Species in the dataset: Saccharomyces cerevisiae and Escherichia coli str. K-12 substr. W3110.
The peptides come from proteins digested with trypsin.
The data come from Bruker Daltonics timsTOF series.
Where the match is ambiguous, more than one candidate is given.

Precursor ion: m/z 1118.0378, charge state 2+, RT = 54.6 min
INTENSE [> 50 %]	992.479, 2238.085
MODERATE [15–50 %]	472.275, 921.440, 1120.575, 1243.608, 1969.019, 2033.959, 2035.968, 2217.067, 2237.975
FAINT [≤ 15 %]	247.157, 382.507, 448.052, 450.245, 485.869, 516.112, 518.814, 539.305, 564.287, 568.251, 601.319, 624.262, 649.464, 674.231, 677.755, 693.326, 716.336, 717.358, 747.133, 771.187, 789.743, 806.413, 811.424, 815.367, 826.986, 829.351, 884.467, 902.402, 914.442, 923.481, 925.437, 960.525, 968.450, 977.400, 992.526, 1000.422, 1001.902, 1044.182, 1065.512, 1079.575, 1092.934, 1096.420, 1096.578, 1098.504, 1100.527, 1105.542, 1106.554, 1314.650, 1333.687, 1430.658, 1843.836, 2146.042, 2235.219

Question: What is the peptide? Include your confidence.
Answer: ISTGIEDGEDLIADLENGFRA
Estimated confidence: almost certain
Alternatives: nothing close

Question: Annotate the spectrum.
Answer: {"450.245": "y4", "472.275": "b5", "564.287": "y5", "601.319": "b6", "693.326": "y6", "716.336": "b7", "806.413": "y7", "902.402": "b9", "921.440": "y8", "992.479": "y9", "1105.542": "y10", "1243.608": "b12", "1314.650": "b13", "1333.687": "y12", "2146.042": "b20"}